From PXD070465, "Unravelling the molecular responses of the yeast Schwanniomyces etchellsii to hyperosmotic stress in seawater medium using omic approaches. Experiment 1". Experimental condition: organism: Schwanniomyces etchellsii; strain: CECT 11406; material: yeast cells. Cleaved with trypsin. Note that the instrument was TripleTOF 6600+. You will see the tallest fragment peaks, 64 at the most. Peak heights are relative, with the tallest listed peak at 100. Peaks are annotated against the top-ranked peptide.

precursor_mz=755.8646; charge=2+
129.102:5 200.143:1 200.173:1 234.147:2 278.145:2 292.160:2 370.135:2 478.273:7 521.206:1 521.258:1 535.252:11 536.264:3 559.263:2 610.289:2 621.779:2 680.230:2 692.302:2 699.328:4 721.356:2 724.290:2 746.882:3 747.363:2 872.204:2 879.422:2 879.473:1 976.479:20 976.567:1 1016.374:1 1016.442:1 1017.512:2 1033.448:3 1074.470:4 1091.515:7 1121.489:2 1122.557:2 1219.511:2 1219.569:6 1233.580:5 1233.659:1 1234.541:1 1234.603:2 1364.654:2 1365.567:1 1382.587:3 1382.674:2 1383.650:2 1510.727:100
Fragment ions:
478.27 y4
879.42 y8
976.48 y9
1091.52 y10
1219.57 y11
610.29 y11²⁺
292.16 b2
535.25 b4
1033.45 b9
1233.58 b11
129.10 y1-H2O
1074.47 y10-NH3
1016.44 b9-NH3
747.36 precursor-NH3²⁺
1510.73 precursor
First choice: KYQDPSQADSIMK, high
Modifications: none; Calculated monoisotopic mass: 1509.7133 Da; Matched intensity: 75%; Bond coverage: 6 of 12; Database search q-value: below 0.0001; Observed mass: 1509.715 Da